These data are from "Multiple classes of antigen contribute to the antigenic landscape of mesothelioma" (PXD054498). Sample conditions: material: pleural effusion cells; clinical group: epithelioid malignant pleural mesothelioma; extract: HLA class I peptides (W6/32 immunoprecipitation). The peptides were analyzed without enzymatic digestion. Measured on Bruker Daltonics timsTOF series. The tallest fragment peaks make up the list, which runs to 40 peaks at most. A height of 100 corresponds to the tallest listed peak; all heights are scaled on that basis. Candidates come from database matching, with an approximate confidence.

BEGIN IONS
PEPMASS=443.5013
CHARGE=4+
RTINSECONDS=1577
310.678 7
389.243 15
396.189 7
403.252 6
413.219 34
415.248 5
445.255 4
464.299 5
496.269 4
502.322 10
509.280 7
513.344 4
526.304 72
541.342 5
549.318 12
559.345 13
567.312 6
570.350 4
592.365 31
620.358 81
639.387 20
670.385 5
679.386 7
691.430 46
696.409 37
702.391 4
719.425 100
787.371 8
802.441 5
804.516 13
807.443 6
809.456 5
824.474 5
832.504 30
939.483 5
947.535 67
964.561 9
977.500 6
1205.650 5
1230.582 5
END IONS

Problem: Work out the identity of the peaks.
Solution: 413.219 = y3, 526.304 = y4, 639.387 = y5, 696.409 = y6, 824.474 = y7, 939.483 = y8, 549.318 = b5, 620.358 = b6, 310.678 = b6^2+, 719.425 = b7, 832.504 = b8, 947.535 = b9, 396.189 = y3-NH3, 509.280 = y4-NH3, 679.386 = y6-NH3, 807.443 = y7-NH3, 567.312 = y10-H2O^2+, 1205.650 = y11-NH3, 702.391 = b7-NH3, 592.365 = a6, 691.430 = a7, 804.516 = a8

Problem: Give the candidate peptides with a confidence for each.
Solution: HRVVGAVIDQGLITRH (secure, 99%)

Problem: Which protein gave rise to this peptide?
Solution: Uncharacterized protein C11orf98 (C11orf98, E9PRG8), residues 34 to 49.

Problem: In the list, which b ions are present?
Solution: b5, b6, b7, b8 and b9.

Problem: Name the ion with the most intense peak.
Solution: The ion b7 gives the peak at m/z 719.425; it corresponds to the first 7 residues (HRVVGAV), charge 1+.

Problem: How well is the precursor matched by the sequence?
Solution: Computed m/z 443.5076, giving -14.2 ppm error.